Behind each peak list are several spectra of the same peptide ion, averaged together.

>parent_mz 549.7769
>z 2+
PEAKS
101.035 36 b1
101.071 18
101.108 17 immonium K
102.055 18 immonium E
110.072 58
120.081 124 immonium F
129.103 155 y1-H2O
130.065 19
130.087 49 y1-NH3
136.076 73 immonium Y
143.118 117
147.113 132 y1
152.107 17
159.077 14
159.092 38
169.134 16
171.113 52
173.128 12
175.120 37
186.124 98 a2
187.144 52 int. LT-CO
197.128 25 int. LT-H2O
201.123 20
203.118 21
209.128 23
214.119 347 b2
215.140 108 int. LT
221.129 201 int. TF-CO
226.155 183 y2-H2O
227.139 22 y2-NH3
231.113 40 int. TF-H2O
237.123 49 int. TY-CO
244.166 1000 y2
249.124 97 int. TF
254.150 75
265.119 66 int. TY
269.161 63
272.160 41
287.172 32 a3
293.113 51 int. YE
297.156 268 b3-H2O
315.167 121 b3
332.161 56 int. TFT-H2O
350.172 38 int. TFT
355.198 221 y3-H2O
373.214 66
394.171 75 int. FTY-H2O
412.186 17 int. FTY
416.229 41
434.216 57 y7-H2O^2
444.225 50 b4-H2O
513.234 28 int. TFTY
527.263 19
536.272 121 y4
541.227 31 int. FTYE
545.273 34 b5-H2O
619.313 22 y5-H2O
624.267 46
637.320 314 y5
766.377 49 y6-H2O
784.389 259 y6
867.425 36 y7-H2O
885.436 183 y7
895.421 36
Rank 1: (+43.01)-GLTFTYEPK
Certainty: 0.99
Formula: C51H75N11O16
Monoisotopic mass: 1097.5393 Da
Share of listed intensity explained: 85%
Bond coverage: 7 of 8
Protein match: Tryptophanase (tnaA, P0A853)
Taxon: Escherichia coli
Residues whose order the peaks leave open: Y6-E7

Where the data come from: Organism: Escherichia coli. Fragmentation method: HCD.